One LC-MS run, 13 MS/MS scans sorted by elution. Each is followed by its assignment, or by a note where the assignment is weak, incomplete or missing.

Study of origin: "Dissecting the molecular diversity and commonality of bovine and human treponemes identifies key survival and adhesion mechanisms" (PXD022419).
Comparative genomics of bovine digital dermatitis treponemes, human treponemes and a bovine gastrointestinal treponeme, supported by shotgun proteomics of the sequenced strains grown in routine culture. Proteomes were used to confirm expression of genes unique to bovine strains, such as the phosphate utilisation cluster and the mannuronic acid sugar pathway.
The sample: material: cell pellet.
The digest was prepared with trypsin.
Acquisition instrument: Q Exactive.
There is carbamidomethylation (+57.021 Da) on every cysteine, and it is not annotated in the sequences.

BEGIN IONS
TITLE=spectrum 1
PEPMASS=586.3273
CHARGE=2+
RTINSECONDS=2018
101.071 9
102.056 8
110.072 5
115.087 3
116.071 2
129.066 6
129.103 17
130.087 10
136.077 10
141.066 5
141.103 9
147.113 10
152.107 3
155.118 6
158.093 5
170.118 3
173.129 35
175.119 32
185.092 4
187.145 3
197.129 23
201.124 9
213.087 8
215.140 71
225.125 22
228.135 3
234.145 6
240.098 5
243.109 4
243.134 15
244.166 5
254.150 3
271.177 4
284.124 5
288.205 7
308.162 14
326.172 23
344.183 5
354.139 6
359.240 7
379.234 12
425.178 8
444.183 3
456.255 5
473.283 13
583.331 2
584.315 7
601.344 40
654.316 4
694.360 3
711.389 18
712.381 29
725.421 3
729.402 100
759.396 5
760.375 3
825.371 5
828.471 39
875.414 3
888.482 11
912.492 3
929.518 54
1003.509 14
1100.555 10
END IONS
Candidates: {"ELTVQQNALR": "99%"}
Theoretical neutral mass: 1170.6357 Da; Precursor error: +3.7 ppm; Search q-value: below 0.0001
Annotated peaks: y6+ (729.40), a2+ (215.14), y8+ (929.52), y5+ (601.34), y7+ (828.47), internal-TV-CO (173.13), y1+ (175.12), y6-NH3+ (712.38), b3-H2O+ (326.17), b2-H2O+ (225.13), b2+ (243.13), y4+ (473.28), internal-TV (201.12), imm Q (101.07), a1+ (102.06), y2+ (288.21), y3+ (359.24), y5-NH3+ (584.32), y4-NH3+ (456.26), y1-NH3+ (158.09), b3+ (344.18), internal-QN (243.11), y2-NH3+ (271.18), internal-VQ (228.14), y8-NH3+ (912.49)

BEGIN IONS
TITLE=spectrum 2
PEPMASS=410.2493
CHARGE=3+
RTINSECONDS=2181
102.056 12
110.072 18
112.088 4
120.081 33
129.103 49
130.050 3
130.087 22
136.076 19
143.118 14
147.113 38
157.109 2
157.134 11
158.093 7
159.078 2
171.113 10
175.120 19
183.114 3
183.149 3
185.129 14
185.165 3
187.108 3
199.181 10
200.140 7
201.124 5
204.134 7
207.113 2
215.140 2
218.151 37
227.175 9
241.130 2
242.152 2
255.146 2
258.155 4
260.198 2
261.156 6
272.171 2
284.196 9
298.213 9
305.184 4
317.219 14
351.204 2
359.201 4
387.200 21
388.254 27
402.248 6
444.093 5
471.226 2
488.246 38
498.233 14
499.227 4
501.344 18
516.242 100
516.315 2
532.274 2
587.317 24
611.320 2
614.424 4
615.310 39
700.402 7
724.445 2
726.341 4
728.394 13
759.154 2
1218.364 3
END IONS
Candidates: {"RTEEVLLAVAK": "99%"}
Theoretical neutral mass: 1227.7187 Da; Precursor error: +6.0 ppm; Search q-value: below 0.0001
Annotated peaks: b4+ (516.24), y1-H2O+ (129.10), b5+ (615.31), a4+ (488.25), y1+ (147.11), y2+ (218.15), y4+ (388.25), a5+ (587.32), y1-NH3+ (130.09), b3+ (387.20), y5+ (501.34), internal-LA (185.13), internal-AV-CO (143.12), b4-H2O+ (498.23), y3+ (317.22), b6+ (728.39), imm E (102.06), internal-LA-CO (157.13), internal-LL-CO (199.18), internal-AV (171.11), internal-LAV (284.20), internal-LL (227.18), internal-LLA (298.21), y2-H2O+ (200.14), a6+ (700.40), y2-NH3+ (201.12), imm R-NH3 (112.09), a3+ (359.20), y6+ (614.42), b2+ (258.16), b2-NH3+ (241.13), internal-AVA (242.15)

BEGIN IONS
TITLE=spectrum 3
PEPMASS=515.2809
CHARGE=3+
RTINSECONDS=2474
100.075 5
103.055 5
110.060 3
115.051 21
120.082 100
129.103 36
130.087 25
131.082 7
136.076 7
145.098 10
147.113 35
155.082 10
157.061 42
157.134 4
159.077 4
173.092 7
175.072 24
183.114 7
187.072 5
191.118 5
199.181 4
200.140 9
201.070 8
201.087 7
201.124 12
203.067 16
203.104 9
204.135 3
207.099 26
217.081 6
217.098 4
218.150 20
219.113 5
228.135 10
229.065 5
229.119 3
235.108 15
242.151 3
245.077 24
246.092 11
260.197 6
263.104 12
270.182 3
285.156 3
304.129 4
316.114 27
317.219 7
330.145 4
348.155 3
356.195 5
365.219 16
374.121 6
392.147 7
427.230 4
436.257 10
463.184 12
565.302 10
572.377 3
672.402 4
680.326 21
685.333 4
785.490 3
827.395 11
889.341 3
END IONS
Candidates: {"LDEEIKNEEALIK": "90%"}
Theoretical neutral mass: 1542.8141 Da; Precursor error: +4.4 ppm; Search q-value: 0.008
Annotated peaks: y1-H2O+ (129.10), y1+ (147.11), y1-NH3+ (130.09), a2+ (201.12), y2+ (260.20), b2+ (229.12)
Further peaks fit a co-eluting peptide: SDFDEAFAK (2+, m/z 515.23): b2+ (203.07), y2+ (218.15), y3+ (365.22), y4+ (436.26), y5+ (565.30), y6+ (680.33), y7+ (827.40)

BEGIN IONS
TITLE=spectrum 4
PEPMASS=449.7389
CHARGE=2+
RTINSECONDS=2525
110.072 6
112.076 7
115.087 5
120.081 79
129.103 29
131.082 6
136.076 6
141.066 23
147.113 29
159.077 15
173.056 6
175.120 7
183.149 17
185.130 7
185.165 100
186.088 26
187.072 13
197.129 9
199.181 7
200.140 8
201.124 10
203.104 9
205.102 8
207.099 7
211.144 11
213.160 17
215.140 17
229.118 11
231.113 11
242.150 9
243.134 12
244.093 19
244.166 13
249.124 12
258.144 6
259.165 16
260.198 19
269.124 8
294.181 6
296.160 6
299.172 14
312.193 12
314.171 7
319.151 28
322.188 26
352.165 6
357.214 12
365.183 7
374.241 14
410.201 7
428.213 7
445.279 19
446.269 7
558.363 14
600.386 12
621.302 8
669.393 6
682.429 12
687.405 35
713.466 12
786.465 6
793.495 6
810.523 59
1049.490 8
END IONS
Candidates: {"TGFFAVEK": "90%"}
Theoretical neutral mass: 897.4596 Da; Precursor error: +4.0 ppm; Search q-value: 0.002
Annotated peaks: imm F (120.08), y1+ (147.11), y1-H2O+ (129.10), b2-H2O+ (141.07), b2+ (159.08), y3-H2O+ (357.21), y4+ (446.27), a2+ (131.08), y2-H2O+ (258.14)
Further peaks fit a co-eluting peptide: LVELANLK (2+, m/z 450.28): b2+ (213.16), y2+ (260.20), y3+ (374.24), y4+ (445.28), y5+ (558.36), y6+ (687.41)

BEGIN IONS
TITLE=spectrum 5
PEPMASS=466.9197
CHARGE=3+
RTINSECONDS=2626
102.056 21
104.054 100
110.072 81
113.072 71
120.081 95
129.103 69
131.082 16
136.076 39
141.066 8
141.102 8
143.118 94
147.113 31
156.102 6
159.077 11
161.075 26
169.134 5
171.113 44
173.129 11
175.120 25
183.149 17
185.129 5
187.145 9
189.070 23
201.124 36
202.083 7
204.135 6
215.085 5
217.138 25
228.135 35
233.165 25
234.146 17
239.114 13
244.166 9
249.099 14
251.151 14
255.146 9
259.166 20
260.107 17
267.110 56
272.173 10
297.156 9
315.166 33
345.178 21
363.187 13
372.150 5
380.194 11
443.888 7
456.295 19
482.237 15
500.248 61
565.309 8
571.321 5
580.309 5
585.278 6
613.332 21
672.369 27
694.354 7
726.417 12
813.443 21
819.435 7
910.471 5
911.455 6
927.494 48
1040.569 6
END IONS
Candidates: {"VAGMINSLIHESK": "99%"}
Theoretical neutral mass: 1397.7337 Da; Precursor error: +2.6 ppm; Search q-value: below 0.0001
Annotated peaks: imm M (104.05), a2+ (143.12), imm H (110.07), y1-H2O+ (129.10), y4+ (500.25), internal-HE (267.11), y8+ (927.49), b2+ (171.11), internal-SL (201.12), b3+ (228.14), internal-INS (315.17), y1+ (147.11), internal-GM-CO (161.08), internal-GM (189.07), y5+ (613.33), y3-H2O+ (345.18), imm E (102.06), y7+ (813.44), y2+ (234.15), internal-AGM (260.11), y4-H2O+ (482.24), internal-IH (251.15), internal-HE-H2O (249.10), y3+ (363.19), internal-HE-CO (239.11), y6+ (726.42), internal-SL-CO (173.13), internal-IHE (380.19), internal-INS-H2O (297.16), internal-NS (202.08), y9+ (1040.57), y8-NH3+ (910.47)

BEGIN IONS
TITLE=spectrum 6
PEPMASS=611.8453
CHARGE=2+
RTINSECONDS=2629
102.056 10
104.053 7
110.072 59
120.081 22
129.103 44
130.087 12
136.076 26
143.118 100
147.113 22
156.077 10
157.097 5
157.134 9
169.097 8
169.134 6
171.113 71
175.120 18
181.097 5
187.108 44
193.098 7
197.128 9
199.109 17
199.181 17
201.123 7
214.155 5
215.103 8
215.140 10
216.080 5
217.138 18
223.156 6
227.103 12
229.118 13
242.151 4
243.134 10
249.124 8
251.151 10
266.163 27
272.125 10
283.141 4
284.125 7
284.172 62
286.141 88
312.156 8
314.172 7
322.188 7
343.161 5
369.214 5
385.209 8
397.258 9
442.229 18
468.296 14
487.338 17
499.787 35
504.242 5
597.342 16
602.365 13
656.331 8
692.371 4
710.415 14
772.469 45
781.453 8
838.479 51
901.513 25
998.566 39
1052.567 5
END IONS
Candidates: {"GLDVGAIEAIHK": "99%"}
Theoretical neutral mass: 1221.6717 Da; Precursor error: +3.5 ppm; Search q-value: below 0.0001
Annotated peaks: a2+ (143.12), b3+ (286.14), b2+ (171.11), y2+ (284.17), imm H (110.07), y8+ (838.48), internal-DV-CO (187.11), y1-H2O+ (129.10), y2-H2O+ (266.16), y1+ (147.11), b5+ (442.23), y5+ (597.34), y4+ (468.30), y6+ (710.42), internal-LD (229.12), y1-NH3+ (130.09), internal-DVG (272.13), imm E (102.06), internal-IH (251.15), internal-IE (243.13), internal-IE-CO (215.14), y3+ (397.26), b4+ (385.21), internal-DV (215.10), y7+ (781.45), internal-LD-CO (201.12), internal-AIE (314.17), internal-AIH (322.19), internal-IH-CO (223.16), internal-DVGA (343.16), internal-VG (157.10), y10+ (1052.57), internal-GAI (242.15)

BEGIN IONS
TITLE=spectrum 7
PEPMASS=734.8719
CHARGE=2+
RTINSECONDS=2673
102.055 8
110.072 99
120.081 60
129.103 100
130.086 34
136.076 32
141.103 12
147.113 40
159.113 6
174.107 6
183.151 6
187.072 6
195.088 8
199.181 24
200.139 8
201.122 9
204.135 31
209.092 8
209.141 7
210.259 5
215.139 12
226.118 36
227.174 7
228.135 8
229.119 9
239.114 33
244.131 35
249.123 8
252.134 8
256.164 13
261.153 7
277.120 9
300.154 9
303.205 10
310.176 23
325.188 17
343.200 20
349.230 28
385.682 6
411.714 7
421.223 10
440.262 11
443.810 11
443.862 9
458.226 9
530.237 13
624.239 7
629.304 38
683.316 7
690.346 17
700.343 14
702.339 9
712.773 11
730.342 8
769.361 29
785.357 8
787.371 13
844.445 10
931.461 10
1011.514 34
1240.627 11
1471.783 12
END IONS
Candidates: {"DKVDPATFAVDYK": "90%"}
Theoretical neutral mass: 1467.7246 Da; Precursor error: +3.2 ppm; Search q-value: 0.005
Annotated peaks: y1-H2O+ (129.10), imm F (120.08), y1+ (147.11), b2-H2O+ (226.12), b2+ (244.13), y1-NH3+ (130.09), y9+ (1011.51), imm Y (136.08), y2+ (310.18), b3+ (343.20), b3-H2O+ (325.19), b4+ (458.23)

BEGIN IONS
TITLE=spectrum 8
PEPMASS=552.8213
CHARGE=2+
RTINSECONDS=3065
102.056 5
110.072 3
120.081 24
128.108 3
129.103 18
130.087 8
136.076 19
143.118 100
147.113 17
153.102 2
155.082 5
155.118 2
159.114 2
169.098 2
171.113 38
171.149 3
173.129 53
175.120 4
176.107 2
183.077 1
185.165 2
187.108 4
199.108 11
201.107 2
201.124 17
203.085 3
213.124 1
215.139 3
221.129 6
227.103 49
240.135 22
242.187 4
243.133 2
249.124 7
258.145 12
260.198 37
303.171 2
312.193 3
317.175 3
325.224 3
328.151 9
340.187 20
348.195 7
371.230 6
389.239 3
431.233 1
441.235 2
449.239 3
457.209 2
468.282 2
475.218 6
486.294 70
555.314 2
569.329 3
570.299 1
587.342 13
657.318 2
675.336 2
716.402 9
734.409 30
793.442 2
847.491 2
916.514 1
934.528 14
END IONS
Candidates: {"AVSIFTPEIK": "99%"}
Theoretical neutral mass: 1103.6227 Da; Precursor error: +4.9 ppm; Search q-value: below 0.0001
Annotated peaks: a2+ (143.12), y4+ (486.29), internal-SI-CO (173.13), internal-PE (227.10), b2+ (171.11), y2+ (260.20), y6+ (734.41), imm F (120.08), b3-H2O+ (240.14), internal-PEI (340.19), y1-H2O+ (129.10), y1+ (147.11), internal-SI (201.12), y8+ (934.53), y5+ (587.34), b3+ (258.15), internal-TP (199.11), b7+ (716.40), internal-TPE (328.15), y1-NH3+ (130.09), internal-SIF (348.20), internal-FT (249.12), b4+ (371.23), internal-FT-CO (221.13), internal-FTPE (475.22), imm E (102.06), y2-H2O+ (242.19), internal-VS (187.11), y3+ (389.24), internal-SIFT (449.24), internal-EI-CO (215.14), y5-H2O+ (569.33), b2-H2O+ (153.10), y4-H2O+ (468.28), internal-EI (243.13), internal-VS-CO (159.11), y7+ (847.49), internal-TPEI (441.24), internal-VS-H2O (169.10), y8-H2O+ (916.51)

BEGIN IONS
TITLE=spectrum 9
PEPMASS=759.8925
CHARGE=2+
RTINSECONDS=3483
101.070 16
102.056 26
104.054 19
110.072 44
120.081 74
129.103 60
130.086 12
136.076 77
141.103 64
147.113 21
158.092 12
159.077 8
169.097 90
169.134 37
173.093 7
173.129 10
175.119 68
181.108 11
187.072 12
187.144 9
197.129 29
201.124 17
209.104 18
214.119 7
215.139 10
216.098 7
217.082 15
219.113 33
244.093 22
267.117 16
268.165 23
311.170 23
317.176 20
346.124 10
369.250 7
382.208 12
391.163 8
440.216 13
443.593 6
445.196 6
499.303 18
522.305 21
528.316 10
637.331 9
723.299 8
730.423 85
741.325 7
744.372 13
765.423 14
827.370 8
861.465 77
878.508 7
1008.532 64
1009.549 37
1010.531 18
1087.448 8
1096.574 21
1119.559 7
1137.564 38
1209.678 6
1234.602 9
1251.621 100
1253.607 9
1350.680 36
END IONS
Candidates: {"APVNEFMGTVNALR": "99%"}
Theoretical neutral mass: 1517.7660 Da; Precursor error: +2.9 ppm; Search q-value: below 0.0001
Annotated peaks: y11+ (1251.62), b2+ (169.10), y7+ (730.42), y8+ (861.47), imm F (120.08), y1+ (175.12), a2+ (141.10), y9+ (1008.53), y10+ (1137.56), internal-PV-CO (169.13), y12+ (1350.68), internal-PV (197.13), imm E (102.06), internal-PVN (311.17), b3+ (268.17), internal-NE (244.09), imm M (104.05), internal-TV (201.12), internal-PVNE (440.22), y1-NH3+ (158.09), b4+ (382.21), internal-TV-CO (173.13), y11-NH3+ (1234.60), internal-GT (159.08), internal-NEF (391.16), internal-NE-CO (216.10), y10-H2O+ (1119.56), internal-VN (214.12)

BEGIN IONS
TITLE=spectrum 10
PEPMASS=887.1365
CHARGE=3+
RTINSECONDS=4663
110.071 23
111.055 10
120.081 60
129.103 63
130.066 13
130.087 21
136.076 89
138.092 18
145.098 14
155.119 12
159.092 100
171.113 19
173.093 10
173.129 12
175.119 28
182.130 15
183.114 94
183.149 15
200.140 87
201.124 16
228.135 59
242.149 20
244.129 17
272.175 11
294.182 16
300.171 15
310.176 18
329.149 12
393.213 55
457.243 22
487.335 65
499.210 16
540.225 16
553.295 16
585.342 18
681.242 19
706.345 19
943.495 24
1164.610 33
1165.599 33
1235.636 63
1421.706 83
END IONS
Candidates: {"QVVTAAADGALAGIWAGNYIDDIKAR": "60%"}
Annotated peaks: imm W (159.09), internal-VT-H2O (183.11), imm Y (136.08), a2+ (200.14), y12+ (1421.71), y4+ (487.34), y11+ (1235.64), b2+ (228.14), y10+ (1164.61), y1+ (175.12), y18-H2O++ (943.50), internal-GAL (242.15), internal-GI (171.11), b3-NH3+ (310.18), y5-NH3+ (585.34), internal-TAA (244.13), b6-NH3+ (553.30), internal-VT (201.12), internal-IW (300.17), internal-TA-CO (145.10), internal-VT-CO (173.13), internal-IW-CO (272.18), internal-TA (173.09)

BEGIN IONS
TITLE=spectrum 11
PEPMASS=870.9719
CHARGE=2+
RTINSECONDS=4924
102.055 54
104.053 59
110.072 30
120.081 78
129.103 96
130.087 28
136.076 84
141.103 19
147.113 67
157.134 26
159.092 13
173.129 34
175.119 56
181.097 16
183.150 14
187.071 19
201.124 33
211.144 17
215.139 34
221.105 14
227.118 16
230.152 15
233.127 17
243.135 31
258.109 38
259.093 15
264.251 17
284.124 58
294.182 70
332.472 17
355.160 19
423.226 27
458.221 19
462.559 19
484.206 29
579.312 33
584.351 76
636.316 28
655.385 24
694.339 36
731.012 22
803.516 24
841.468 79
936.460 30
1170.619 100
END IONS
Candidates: {"SIAGEISEIWAPLAQR": "90%"}
Theoretical neutral mass: 1739.9206 Da; Precursor error: +4.9 ppm; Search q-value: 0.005
Annotated peaks: y10+ (1170.62), y7+ (841.47), y5+ (584.35), y1+ (175.12), imm E (102.06), internal-AGE (258.11), a2+ (173.13), b2+ (201.12), y6+ (655.39), b5+ (458.22), imm W (159.09)
Further peaks fit a co-eluting peptide: TKQFMPADAEELELALEDGVEFK (3+, m/z 870.76): y1+ (147.11), y2+ (294.18), y3+ (423.23), y5+ (579.31), b5+ (636.32), y6+ (694.34), y8+ (936.46)

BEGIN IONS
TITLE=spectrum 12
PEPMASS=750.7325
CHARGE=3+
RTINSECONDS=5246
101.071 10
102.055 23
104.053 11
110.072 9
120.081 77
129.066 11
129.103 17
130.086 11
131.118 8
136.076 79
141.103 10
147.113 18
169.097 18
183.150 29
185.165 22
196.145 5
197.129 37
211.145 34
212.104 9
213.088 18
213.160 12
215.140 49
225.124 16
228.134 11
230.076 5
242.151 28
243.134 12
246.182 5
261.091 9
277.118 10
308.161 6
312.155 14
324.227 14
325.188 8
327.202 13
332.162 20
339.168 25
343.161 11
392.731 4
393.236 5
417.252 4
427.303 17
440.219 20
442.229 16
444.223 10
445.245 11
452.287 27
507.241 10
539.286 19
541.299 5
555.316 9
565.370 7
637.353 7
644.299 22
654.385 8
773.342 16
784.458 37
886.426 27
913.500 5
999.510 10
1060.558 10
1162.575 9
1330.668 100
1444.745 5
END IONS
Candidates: {"LVIDNVLMEYFEPDVQVVK": "90%"}
Theoretical neutral mass: 2249.1654 Da; Precursor error: +4.6 ppm; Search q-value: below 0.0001
Annotated peaks: imm Y (136.08), imm F (120.08), y7+ (784.46), imm E (102.06), a2+ (185.17), internal-PDVQV (539.29), y1+ (147.11), y1-H2O+ (129.10), internal-VIDN (442.23), internal-PDV (312.16), internal-NVL (327.20), b2+ (213.16), internal-IDN (343.16), imm M (104.05), y1-NH3+ (130.09), y9+ (1060.56), imm Q (101.07), b5+ (555.32), b6+ (654.39), b6-NH3+ (637.35), y8+ (913.50), y2+ (246.18), y7++ (392.73)

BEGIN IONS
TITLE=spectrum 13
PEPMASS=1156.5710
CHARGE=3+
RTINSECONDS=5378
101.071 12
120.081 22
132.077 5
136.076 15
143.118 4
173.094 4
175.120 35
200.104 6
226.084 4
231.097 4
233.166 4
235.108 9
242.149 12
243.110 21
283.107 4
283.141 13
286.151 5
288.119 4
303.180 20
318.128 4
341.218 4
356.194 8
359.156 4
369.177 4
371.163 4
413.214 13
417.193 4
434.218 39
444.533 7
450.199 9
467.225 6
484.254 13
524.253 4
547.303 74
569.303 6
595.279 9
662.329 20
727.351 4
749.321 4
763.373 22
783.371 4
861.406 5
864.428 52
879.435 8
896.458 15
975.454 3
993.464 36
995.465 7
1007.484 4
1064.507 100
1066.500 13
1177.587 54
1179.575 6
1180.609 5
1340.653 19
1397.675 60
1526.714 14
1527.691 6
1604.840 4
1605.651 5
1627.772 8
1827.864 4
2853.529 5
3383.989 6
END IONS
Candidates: {"GLNQAGQNIQNGVSFIQATEGYLAETTDIMQR": "99%"}
Theoretical neutral mass: 3466.6787 Da; Precursor error: +3.6 ppm; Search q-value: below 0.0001
Annotated peaks: y9+ (1064.51), y4+ (547.30), y12+ (1397.68), y10+ (1177.59), y7+ (864.43), y3+ (434.22), y8+ (993.46), y1+ (175.12), imm F (120.08), y6+ (763.37), internal-NQ (243.11), y2+ (303.18), y5+ (662.33), y11+ (1340.65), b9+ (896.46), imm Y (136.08), y13+ (1526.71), b5+ (484.25), b4+ (413.21), imm Q (101.07), internal-IQ (242.15), internal-SF (235.11), b9-NH3+ (879.44), internal-LNQ (356.19), y14+ (1627.77), b5-NH3+ (467.23), internal-QA (200.10), y2-NH3+ (286.15), b10-NH3+ (1007.48), internal-TEG (288.12), a2+ (143.12), internal-AT (173.09), b8+ (783.37), internal-ATEG (359.16), internal-TE (231.10), y3-NH3+ (417.19), internal-TTD (318.13), b6-NH3+ (524.25), y8-H2O+ (975.45)